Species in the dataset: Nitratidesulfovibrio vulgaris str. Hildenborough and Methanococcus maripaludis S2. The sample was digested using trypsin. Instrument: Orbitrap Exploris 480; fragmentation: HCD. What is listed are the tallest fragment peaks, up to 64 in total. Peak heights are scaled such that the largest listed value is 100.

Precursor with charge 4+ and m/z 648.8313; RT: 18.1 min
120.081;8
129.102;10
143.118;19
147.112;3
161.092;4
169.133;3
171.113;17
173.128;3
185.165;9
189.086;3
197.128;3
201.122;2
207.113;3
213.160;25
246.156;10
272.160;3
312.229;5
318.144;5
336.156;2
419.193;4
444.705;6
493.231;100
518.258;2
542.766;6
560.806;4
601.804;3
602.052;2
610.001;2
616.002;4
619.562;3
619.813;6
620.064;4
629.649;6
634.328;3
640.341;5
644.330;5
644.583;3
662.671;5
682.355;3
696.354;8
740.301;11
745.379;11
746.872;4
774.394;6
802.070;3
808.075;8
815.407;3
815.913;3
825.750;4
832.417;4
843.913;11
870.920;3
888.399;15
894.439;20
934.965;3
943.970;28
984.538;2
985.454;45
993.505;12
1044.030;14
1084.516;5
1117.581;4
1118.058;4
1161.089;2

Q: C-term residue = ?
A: Lysine (K)

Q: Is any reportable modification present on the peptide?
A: No.

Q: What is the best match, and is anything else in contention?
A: VATSFTVVTGHEAGDKTEKEMQVK (confidence 99%)

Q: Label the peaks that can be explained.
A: 120.081 [imm(F)], 129.102 [y1-18], 143.118 [a2], 147.112 [y1], 171.113 [b2], 272.160 [b3], 318.144 [TSF-18 internal], 336.156 [TSF internal], 560.806 [y9^2+], 629.649 [y17^3+], 634.328 [y5], 644.330 [precursor-18^4+], 644.583 [precursor-17^4+], 662.671 [y18^3+], 682.355 [y12^2+], 696.354 [y19^3+], 745.379 [y20^3+], 746.872 [y13^2+], 774.394 [y21^3+], 808.075 [y22^3+], 815.407 [y14^2+], 815.913 [y14^2+ isotope], 843.913 [y15^2+], 894.439 [y16^2+], 934.965 [y17-18^2+], 943.970 [y17^2+], 993.505 [y18^2+], 1044.030 [y19^2+], 1117.581 [y20^2+], 1161.089 [y21^2+]

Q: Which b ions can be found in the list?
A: b2 and b3.

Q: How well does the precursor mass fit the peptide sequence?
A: The theoretical m/z is 648.8298, which gives an error of +2.3 ppm.